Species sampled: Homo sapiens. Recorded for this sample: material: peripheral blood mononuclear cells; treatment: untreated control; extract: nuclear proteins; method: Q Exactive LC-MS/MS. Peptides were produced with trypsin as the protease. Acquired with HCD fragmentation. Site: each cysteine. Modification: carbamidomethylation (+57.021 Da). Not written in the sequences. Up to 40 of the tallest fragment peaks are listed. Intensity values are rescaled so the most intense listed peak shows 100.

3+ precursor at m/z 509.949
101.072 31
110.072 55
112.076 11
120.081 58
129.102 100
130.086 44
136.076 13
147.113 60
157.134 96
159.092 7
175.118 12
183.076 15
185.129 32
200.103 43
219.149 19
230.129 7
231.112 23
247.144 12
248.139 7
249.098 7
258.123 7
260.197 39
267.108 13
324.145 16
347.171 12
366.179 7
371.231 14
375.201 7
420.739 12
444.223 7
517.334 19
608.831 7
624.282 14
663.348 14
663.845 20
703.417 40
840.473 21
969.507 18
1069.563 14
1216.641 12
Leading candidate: LAQFVEHWKELK
Confidence: moderate
Alternatives: LAQFVEHWEKLK (very low)
Measured neutral mass: 1526.825 Da
Fragment matches (best match):
101.072,immonium Q
110.072,immonium H
120.081,immonium F
129.102,y1-18
130.086,y1-17
147.113,y1
157.134,a2
159.092,immonium W
185.129,b2
200.103,int(AQ)
219.149,int(FV-28)
247.144,int(FV)
249.098,int(EH-18)
260.197,y2
267.108,int(EH)
324.145,int(HW)
347.171,int(AQF)
366.179,int(VEH)
371.231,y3-18
375.201,int(QFV)
420.739,y6^2
444.223,int(WKE)
517.334,y4
663.348,y10-18^2
663.845,y10-17^2
703.417,y5
840.473,y6
969.507,y7